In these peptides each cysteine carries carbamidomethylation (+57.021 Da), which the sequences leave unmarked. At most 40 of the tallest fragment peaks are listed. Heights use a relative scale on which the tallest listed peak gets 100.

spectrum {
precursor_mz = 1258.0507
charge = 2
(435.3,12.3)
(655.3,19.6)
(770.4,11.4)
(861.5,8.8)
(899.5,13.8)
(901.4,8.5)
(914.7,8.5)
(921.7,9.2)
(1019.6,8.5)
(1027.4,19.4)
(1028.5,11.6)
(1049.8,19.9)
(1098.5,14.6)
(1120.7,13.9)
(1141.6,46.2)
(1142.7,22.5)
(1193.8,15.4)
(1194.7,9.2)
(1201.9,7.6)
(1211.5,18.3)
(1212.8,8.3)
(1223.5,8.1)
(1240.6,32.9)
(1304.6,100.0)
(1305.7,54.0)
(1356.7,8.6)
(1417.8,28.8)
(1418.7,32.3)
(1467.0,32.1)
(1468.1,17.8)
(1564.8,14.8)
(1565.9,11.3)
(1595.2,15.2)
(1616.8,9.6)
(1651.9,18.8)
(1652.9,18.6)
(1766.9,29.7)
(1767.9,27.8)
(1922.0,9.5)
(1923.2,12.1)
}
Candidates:
1. LYSDNGVDSFIYNQEDGYSYR(+10), 99%
Elemental formula: C105[13C]6H153N23[15N]4O40 | Monoisotopic mass: 2514.0851 Da | Error: +0.7 ppm | Share of listed intensity explained: 68% | Protein's organism: Staphylococcus aureus | Precursor neutral mass: 2514.087 Da
Annotated peaks: 1304.6: y10; 1305.7: y10 isotope; 1141.6: y9; 1766.9: y14; 1417.8: y11; 1767.9: y14 isotope; 1142.7: y9 isotope; 655.3: y5; 1027.4: y8; 1651.9: y13; 1652.9: y13 isotope; 1211.5: b11; 1193.8: b11-18; 1564.8: y12; 1098.5: b10; 899.5: y7; 435.3: y3; 1028.5: y8 isotope; 770.4: y6; 1565.9: y12 isotope; 1616.8: b14; 1356.7: b12-18; 1201.9: y20^2+

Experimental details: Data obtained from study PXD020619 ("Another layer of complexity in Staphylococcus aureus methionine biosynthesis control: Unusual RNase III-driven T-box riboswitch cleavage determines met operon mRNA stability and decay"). The specimen is from Staphylococcus aureus subsp. aureus str. Newman. Recorded for this sample: strain: Newman; material: cells; medium: chemically defined medium without methionine; treatment: methionine addition after methionine deprivation; dose: 10 mM methionine. The enzyme used for digestion was trypsin. Low-resolution MS/MS; allow 0.5 m/z on fragment masses.